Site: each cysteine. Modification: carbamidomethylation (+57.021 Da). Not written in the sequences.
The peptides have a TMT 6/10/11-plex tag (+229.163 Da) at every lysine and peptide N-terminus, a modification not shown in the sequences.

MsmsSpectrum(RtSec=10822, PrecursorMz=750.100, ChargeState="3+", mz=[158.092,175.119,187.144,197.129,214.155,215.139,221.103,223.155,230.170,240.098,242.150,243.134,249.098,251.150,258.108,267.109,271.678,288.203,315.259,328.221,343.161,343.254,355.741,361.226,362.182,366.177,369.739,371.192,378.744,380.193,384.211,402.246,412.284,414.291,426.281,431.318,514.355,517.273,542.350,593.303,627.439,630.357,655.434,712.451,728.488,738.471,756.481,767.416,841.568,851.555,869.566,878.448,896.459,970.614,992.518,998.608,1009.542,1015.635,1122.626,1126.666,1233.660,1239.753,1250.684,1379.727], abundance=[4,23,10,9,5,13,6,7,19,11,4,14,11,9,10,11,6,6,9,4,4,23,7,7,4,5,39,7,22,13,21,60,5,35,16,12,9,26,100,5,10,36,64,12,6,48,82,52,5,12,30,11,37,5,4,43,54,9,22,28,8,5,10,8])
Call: LAQLTLEQILEHLDNLR
Estimated probability: 99%
Modified residues: only the fixed ones
Elemental formula: C97[13C]4H171N26[15N]O30
Monoisotopic mass: 2247.2790 Da
Protein match: Integrator complex subunit 3 (INTS3, Q68E01)
Taxon: Homo sapiens
Measured neutral mass: 2247.278 Da
Order taken from the database: none
Ion assignments:
| m/z | ion |
|---|---|
| 158.09 | y1-17 |
| 175.12 | y1 |
| 187.14 | internal LT-28 |
| 197.13 | internal LT-18 |
| 214.16 | internal QL-28 |
| 215.14 | internal LT |
| 223.16 | internal HL-28 |
| 230.17 | whole tag |
| 240.10 | internal EQ-18 |
| 242.15 | internal QL |
| 243.13 | internal LE |
| 249.10 | internal EH-18 |
| 251.15 | internal HL |
| 258.11 | internal EQ |
| 267.11 | internal EH |
| 288.20 | y2 |
| 315.26 | a1 |
| 328.22 | internal LTL |
| 343.16 | internal LDN |
| 343.25 | b1 |
| 362.18 | internal LEH-18 |
| 366.18 | internal HLD |
| 371.19 | internal LEQ |
| 380.19 | internal LEH |
| 384.21 | y6(2+) |
| 402.25 | y3 |
| 414.29 | b2 |
| 514.36 | a3 |
| 517.27 | y4 |
| 542.35 | b3 |
| 627.44 | a4 |
| 630.36 | y5 |
| 655.43 | b4 |
| 728.49 | a5 |
| 738.47 | b5-18 |
| 756.48 | b5 |
| 767.42 | y6 |
| 841.57 | a6 |
| 851.56 | b6-18 |
| 869.57 | b6 |
| 878.45 | y7-18 |
| 896.46 | y7 |
| 970.61 | a7 |
| 992.52 | y8-17 |
| 998.61 | b7 |
| 1009.54 | y8 |
| 1122.63 | y9 |
| 1126.67 | b8 |
| 1233.66 | y10-17 |
| 1239.75 | b9 |
| 1250.68 | y10 |
| 1379.73 | y11 |

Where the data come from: Material from Homo sapiens was analysed. Recorded for this sample: material: lung tissue; clinical group: never-smoker lung adenocarcinoma without EGFR or ALK alteration; extract: tryptic peptides, high-pH reversed-phase fraction, global proteome; fraction: 21. Protein digestion was performed with trypsin. Mass spectrometer: Q Exactive. Fragmentation method: HCD.